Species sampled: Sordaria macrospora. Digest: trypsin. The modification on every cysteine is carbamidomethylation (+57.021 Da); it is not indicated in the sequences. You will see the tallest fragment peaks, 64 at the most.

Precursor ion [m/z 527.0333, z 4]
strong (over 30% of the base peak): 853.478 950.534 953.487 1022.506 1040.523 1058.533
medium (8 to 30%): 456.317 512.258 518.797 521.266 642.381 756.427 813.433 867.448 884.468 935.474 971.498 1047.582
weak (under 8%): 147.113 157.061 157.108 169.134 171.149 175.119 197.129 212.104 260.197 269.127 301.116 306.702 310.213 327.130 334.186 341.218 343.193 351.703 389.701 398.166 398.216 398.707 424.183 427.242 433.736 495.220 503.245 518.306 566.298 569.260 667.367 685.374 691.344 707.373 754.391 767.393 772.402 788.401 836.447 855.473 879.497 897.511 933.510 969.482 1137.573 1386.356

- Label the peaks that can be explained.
  147.113 [y1], 260.197 [y2], 456.317 [y4], 642.381 [y6], 756.427 [y7], 853.478 [y8], 427.242 [y8²⁺], 950.534 [y9], 1047.582 [y10], 685.374 [b7], 343.193 [b7²⁺], 813.433 [b8], 884.468 [b9], 971.498 [b10], 1058.533 [b11], 836.447 [y8-NH3], 933.510 [y9-NH3], 667.367 [b7-H2O], 334.186 [b7-H2O²⁺], 398.216 [b8-H2O²⁺], 398.707 [b8-NH3²⁺], 867.448 [b9-NH3], 433.736 [b9-H2O²⁺], 953.487 [b10-H2O], 1040.523 [b11-H2O], 1137.573 [b12-H2O], 169.134 [int(PV-CO)], 197.129 [int(PV)], 212.104 [int(PN)], 301.116 [int(NDA)], 310.213 [int(PVI)], 327.130 [int(PND)], 398.166 [int(PNDA)], 424.183 [int(PPND)], 495.220 [int(PPNDA)]

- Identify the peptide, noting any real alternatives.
  * KRGGQGTQASSPPPNDAPVIK (high, 99%)

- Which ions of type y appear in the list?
  y1, y2, y4, y6, y7, y8, y9 and y10.

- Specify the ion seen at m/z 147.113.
  That's y1 at m/z 147.113, in other words the last residue (K), charge 1+.

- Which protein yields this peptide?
  AMP-activated protein kinase glycogen-binding domain-containing protein (SMACR_07073, A0A8S8ZLW7), residues 1314 to 1334.

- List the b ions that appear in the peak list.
  b7, b8, b9, b10 and b11.